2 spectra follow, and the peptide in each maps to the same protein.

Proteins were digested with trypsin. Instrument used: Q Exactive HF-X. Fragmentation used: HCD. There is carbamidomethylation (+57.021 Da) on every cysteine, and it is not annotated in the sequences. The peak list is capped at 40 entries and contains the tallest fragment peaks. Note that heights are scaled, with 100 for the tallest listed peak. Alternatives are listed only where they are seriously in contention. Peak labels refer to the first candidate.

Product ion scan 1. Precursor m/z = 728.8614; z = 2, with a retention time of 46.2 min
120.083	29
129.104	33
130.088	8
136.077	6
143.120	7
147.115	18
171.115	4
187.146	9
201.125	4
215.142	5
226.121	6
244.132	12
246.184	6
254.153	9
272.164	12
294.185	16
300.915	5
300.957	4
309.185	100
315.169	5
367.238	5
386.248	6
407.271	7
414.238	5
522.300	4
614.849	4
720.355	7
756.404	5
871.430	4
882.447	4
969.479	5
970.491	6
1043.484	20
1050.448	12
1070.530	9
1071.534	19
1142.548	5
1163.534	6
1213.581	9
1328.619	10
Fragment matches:
  120.083 imm. F
  129.104 y1-H2O+
  130.088 y1-NH3+
  136.077 imm. Y
  143.120 int. AV-CO
  147.115 y1+
  171.115 int. AV
  226.121 b2-H2O+
  244.132 b2+
  294.185 y2+
  315.169 b3+
  386.248 a4+
  407.271 y3+
  414.238 b4+
  522.300 y4+
  720.355 parent-NH3++
  756.404 y6+
  871.430 y7+
  1043.484 y9+
  1050.448 b10+
  1142.548 y10+
  1163.534 b11+
  1213.581 y11+
  1328.619 y12+
Best hit: KDAVGDDAYDIFK - 0.99

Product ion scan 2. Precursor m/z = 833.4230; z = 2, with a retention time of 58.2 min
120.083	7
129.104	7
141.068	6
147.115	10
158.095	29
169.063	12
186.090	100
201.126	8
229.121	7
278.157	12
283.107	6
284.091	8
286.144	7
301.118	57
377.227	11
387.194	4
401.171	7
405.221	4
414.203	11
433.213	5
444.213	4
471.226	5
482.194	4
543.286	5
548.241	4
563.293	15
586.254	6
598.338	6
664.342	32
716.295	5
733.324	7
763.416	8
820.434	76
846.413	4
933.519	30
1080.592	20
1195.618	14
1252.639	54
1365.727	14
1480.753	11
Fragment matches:
  120.083 imm. F
  129.104 y1-H2O+
  147.115 y1+
  158.095 a2+
  169.063 b2-NH3+
  186.090 b2+
  201.126 int. VT
  229.121 int. DL
  278.157 y2+
  283.107 b3-H2O+
  284.091 b3-NH3+
  286.144 int. DLG
  301.118 b3+
  377.227 y3+
  387.194 int. VTGE
  401.171 int. DLGD
  414.203 b4+
  433.213 int. LGDF
  471.226 b5+
  563.293 y5+
  586.254 b6+
  664.342 y6+
  716.295 b7-NH3+
  733.324 b7+
  763.416 y7+
  820.434 y8+
  846.413 b8+
  933.519 y9+
  1080.592 y10+
  1195.618 y11+
  1252.639 y12+
  1365.727 y13+
  1480.753 y14+
Best hit: NADLGDFIGVTGEVMK - 0.99

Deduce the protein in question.
Lysine--tRNA ligase (lysS, A0AAW9K339, Carnobacterium maltaromaticum).

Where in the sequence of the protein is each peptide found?
KDAVGDDAYDIFK (98-110), NADLGDFIGVTGEVMK (111-126).

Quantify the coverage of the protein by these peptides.
6% (29 of 499 residues).